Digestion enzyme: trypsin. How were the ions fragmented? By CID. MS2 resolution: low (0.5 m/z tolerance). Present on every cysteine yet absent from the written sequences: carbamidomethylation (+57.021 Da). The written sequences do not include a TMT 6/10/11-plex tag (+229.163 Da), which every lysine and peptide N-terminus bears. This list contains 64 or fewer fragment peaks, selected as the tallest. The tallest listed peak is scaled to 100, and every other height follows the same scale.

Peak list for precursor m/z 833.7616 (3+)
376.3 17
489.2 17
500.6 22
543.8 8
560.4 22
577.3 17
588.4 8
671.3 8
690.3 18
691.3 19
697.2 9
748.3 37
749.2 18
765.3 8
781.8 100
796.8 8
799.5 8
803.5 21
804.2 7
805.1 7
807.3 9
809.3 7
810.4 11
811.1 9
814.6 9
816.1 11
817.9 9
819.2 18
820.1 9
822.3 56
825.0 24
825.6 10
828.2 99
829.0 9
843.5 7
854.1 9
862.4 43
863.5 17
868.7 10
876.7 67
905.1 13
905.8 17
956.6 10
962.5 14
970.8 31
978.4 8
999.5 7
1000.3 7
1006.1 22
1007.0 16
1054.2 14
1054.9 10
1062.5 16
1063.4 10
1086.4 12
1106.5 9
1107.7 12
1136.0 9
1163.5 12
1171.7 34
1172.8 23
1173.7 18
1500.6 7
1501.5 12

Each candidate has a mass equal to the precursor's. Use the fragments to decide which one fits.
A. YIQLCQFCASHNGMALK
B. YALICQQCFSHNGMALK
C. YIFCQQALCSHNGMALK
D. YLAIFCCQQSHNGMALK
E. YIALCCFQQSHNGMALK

YALICQQCFSHNGMALK, listed as B.

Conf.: very high
Peak assignments: 876.7 b12 2+; 862.4 y6; 748.3 y5; 970.8 b14 2+; 560.4 y3; 1006.1 b15 2+; 691.3 y4; 690.3 b4; 749.2 y5 M+1; 819.2 b11 2+; 376.3 y1; 577.3 b3; 489.2 y2; 905.8 y13 2+; 863.5 y6 M+1; 1062.5 b16 2+; 1054.2 y16 2+; 1086.4 y8; 810.4 b11-H2O 2+; 825.6 y12 2+; 1106.5 b7; 697.2 y10 2+ or y16-H2O 3+; 978.4 b6; 543.8 y8 2+; 999.5 y7; 1500.6 b10